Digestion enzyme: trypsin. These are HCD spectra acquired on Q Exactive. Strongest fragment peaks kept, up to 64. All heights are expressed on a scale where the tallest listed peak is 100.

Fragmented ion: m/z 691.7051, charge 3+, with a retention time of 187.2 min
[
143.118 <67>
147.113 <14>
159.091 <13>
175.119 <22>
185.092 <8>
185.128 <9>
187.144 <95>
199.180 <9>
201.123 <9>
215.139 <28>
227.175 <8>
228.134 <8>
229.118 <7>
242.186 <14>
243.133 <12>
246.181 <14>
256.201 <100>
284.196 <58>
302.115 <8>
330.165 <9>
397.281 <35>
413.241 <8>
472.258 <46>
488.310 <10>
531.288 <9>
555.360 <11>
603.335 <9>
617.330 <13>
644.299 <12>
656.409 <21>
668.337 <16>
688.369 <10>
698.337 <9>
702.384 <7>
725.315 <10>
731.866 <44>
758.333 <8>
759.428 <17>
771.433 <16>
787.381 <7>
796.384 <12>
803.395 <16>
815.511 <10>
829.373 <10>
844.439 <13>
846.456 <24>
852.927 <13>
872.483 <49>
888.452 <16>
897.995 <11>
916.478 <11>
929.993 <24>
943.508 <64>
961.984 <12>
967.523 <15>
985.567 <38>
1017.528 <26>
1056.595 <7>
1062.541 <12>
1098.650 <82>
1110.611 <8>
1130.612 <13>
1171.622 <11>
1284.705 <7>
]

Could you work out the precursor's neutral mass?
Neutral mass = 3 × (m/z − 1.00728) = 2072.093 Da.

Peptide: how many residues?
It has 19 residues.

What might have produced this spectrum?
1. TIDALM(+15.99)KLDLPSGVDIEVK (confidence 0.90)

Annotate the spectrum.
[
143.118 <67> [?]
147.113 <14> [y1]
159.091 <13> [?]
175.119 <22> [?]
185.092 <8> [?]
185.128 <9> [?]
187.144 <95> [a2]
199.180 <9> [?]
201.123 <9> [?]
215.139 <28> [b2]
227.175 <8> [?]
228.134 <8> [?]
229.118 <7> [?]
242.186 <14> [?]
243.133 <12> [?]
246.181 <14> [y2]
256.201 <100> [?]
284.196 <58> [?]
302.115 <8> [?]
330.165 <9> [b3]
397.281 <35> [?]
413.241 <8> [internal IDAL]
472.258 <46> [y9++]
488.310 <10> [y4]
531.288 <9> [?]
555.360 <11> [?]
603.335 <9> [y5]
617.330 <13> [?]
644.299 <12> [?]
656.409 <21> [?]
668.337 <16> [?]
688.369 <10> [?]
698.337 <9> [?]
702.384 <7> [?]
725.315 <10> [?]
731.866 <44> [?]
758.333 <8> [?]
759.428 <17> [y7]
771.433 <16> [?]
787.381 <7> [?]
796.384 <12> [?]
803.395 <16> [?]
815.511 <10> [?]
829.373 <10> [?]
844.439 <13> [?]
846.456 <24> [y8]
852.927 <13> [?]
872.483 <49> [y16++]
888.452 <16> [?]
897.995 <11> [y17-CH4SO++]
916.478 <11> [?]
929.993 <24> [y17++]
943.508 <64> [y9]
961.984 <12> [?]
967.523 <15> [?]
985.567 <38> [?]
1017.528 <26> [b9]
1056.595 <7> [y10]
1062.541 <12> [?]
1098.650 <82> [?]
1110.611 <8> [?]
1130.612 <13> [b10]
1171.622 <11> [y11]
1284.705 <7> [y12]
]

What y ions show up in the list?
y1, y2, y4, y5, y7, y8, y9, y10, y11, y12, y16 and y17.